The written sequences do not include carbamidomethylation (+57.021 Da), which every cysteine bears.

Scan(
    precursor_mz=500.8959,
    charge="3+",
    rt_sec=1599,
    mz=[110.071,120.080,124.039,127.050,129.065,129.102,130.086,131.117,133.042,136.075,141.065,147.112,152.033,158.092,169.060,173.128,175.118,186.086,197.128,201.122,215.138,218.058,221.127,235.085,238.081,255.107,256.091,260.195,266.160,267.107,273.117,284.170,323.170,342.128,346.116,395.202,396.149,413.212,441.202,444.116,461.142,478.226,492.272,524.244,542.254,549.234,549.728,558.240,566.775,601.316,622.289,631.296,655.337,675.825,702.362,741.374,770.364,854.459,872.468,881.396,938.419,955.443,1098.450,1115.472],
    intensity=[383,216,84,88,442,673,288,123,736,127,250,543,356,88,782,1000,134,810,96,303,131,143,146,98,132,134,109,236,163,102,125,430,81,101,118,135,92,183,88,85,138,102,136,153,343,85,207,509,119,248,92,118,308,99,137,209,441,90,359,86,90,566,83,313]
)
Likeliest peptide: KEQDETDEHELK (0.70) / TVGHEVSCPEETR (0.10) / other (0.20)
Measured neutral mass: 1499.666 Da
Ions assigned, assuming the first:
y1	147.112
y2	260.195
y5	655.337
y6	770.364
y9	1115.472
y9++	558.240
y1-H2O	129.102
y1-NH3	130.086
y9-NH3	1098.450
y9-H2O++	549.234
y9-NH3++	549.728
EHE internal	396.149
H immonium	110.071

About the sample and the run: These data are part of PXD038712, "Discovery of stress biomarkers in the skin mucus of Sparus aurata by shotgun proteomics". The sample was obtained from Sparus aurata. Recorded for this sample: material: skin mucus; treatment: repeated net-handling. Cleaved with trypsin. Run on Q Exactive.